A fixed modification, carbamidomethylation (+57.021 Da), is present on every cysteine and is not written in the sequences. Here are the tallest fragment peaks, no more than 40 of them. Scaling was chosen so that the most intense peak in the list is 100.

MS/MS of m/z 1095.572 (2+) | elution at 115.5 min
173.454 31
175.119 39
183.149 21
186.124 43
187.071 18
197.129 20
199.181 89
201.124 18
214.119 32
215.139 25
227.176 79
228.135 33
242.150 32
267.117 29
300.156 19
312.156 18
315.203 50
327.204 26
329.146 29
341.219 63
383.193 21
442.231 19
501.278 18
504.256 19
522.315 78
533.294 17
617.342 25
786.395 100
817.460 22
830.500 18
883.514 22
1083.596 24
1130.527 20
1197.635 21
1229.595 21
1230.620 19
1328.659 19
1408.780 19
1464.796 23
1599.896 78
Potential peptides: {"EAVAALYAGTAGITGPWELATK": "45%", "MGGTIMGKLDLDWGLVKEAR": "5%", "anything else": "50%"}
Observed mass: 2189.129 Da
Labelled peaks for the first candidate: b3 (300.156), b5 (442.231), b15-H2O (1328.659)

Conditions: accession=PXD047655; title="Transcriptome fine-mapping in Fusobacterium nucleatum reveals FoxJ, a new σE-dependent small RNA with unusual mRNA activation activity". Organism of origin: Fusobacterium nucleatum subsp. nucleatum ATCC 23726. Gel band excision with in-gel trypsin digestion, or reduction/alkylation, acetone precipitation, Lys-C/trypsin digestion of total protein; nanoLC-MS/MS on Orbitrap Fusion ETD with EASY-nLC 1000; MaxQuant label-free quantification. Conditions of this sample: strain: ATCC 23726; material: cells; genome: NZ_CP028109.1. Cleavage enzyme: trypsin. The instrument in this experiment was Orbitrap Fusion; ions were fragmented by HCD.